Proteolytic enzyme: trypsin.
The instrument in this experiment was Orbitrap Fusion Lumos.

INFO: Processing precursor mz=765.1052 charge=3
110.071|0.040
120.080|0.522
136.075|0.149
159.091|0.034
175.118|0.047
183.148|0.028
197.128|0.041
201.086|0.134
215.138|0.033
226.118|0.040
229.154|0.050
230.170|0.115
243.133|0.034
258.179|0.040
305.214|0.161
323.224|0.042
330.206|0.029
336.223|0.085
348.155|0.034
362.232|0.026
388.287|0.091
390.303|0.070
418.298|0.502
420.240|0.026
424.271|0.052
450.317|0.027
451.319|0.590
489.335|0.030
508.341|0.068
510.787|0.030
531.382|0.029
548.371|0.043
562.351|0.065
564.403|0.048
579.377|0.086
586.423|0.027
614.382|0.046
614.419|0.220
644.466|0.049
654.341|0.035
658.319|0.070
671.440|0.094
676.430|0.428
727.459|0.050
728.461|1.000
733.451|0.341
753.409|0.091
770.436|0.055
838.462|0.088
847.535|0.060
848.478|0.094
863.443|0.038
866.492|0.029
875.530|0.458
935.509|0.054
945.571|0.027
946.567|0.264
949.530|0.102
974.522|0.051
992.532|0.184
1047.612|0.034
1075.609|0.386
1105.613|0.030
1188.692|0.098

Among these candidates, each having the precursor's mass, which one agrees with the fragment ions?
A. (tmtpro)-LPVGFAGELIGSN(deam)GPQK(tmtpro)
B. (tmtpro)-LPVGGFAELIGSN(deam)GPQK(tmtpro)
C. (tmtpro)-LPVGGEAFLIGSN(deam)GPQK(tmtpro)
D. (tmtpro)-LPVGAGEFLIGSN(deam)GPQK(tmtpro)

B fits best.

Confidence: very high
Annotated peaks:
120.080: imm. F
197.128: int PV
201.086: int AE
215.138: int EL-28
226.118: int PQ
243.133: int EL
305.214: whole tag
330.206: y3-17(2+)
348.155: int FAE
390.303: a1
418.298: b1
451.319: y1
562.351: y2-17
579.377: y2
586.423: a3
614.419: b3
671.440: b4
676.430: y3
728.461: b5
733.451: y4
847.535: a6
848.478: y5
875.530: b6
935.509: y6
946.567: b7
974.522: y7-18
992.532: y7
1047.612: a8
1075.609: b8
1105.613: y8
1188.692: b9